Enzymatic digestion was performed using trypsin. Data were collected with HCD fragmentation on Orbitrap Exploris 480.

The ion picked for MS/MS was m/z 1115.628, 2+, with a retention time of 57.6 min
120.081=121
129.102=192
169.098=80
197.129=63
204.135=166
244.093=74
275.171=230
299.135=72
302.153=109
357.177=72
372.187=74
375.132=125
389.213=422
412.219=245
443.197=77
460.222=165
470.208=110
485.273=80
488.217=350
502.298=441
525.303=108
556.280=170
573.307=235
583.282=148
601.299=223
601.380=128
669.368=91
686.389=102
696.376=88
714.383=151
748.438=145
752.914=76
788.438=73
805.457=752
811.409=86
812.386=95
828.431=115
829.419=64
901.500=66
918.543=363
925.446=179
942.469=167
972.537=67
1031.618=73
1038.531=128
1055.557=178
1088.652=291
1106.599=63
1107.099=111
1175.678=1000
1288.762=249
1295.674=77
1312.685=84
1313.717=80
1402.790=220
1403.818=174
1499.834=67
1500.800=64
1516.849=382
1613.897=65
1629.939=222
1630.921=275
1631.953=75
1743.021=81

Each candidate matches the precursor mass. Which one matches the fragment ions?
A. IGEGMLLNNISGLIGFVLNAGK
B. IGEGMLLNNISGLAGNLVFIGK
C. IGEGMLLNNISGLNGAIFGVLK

Option A.

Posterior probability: 90%
Annotated peaks:
120.081 imm F
129.102 y1-H2O+
204.135 y2+
244.093 int. GEG
275.171 y3+
302.153 int. GML
357.177 b4+
372.187 y4-NH3+
375.132 int. GEGM
389.213 y4+
460.222 a5+
470.208 b5-H2O+
485.273 y5-NH3+
488.217 b5+
502.298 y5+
573.307 a6+
583.282 b6-H2O+
601.299 b6+
686.389 a7+
696.376 b7-H2O+
714.383 b7+
748.438 y7+
788.438 y8-NH3+
805.457 y8+
811.409 b8-NH3+
828.431 b8+
918.543 y9+
925.446 b9-NH3+
942.469 b9+
1031.618 y10+
1038.531 b10-NH3+
1055.557 b10+
1088.652 y11+
1106.599 prec-H2O++
1107.099 prec-NH3++
1175.678 y12+
1288.762 y13+
1295.674 b13-NH3+
1312.685 b13+
1402.790 y14+
1499.834 y15-NH3+
1516.849 y15+
1629.939 y16+
1743.021 y17+